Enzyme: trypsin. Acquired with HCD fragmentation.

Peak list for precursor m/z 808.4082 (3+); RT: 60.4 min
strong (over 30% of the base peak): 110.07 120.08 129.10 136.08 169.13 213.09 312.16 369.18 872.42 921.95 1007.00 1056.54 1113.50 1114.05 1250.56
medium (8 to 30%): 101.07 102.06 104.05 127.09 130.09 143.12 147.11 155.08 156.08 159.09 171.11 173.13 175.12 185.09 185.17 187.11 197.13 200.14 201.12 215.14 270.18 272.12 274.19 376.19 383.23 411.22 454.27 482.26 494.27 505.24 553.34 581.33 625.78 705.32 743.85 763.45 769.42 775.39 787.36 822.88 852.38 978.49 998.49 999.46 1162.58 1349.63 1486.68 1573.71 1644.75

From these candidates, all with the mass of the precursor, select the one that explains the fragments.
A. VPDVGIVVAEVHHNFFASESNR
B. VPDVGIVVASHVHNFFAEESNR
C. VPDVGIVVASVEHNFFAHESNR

B, sequence VPDVGIVVASHVHNFFAEESNR.

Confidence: almost certain, 99%
Assigned peaks:
* 102.06 = imm E
* 110.07 = imm H
* 120.08 = imm F
* 143.12 = internal GI-CO
* 169.13 = a2
* 171.11 = internal GI
* 175.12 = y1
* 185.09 = internal PD-CO
* 197.13 = b2
* 213.09 = internal PD
* 270.18 = internal VGI
* 272.12 = internal DVG
* 312.16 = b3
* 369.18 = internal PDVG
* 376.19 = y3
* 383.23 = a4
* 411.22 = b4
* 482.26 = internal PDVGI
* 505.24 = y4
* 553.34 = a6
* 581.33 = b6
* 625.78 = y10(2+)
* 705.32 = y6
* 743.85 = y12(2+)
* 775.39 = y21(3+)
* 787.36 = y13(2+)
* 822.88 = y14(2+)
* 852.38 = y7
* 872.42 = y15(2+)
* 921.95 = y16(2+)
* 978.49 = y17(2+)
* 998.49 = y18-NH3(2+)
* 999.46 = y8
* 1007.00 = y18(2+)
* 1056.54 = y19(2+)
* 1113.50 = y9
* 1114.05 = y20(2+)
* 1162.58 = y21(2+)
* 1250.56 = y10
* 1349.63 = y11
* 1486.68 = y12
* 1573.71 = y13
* 1644.75 = y14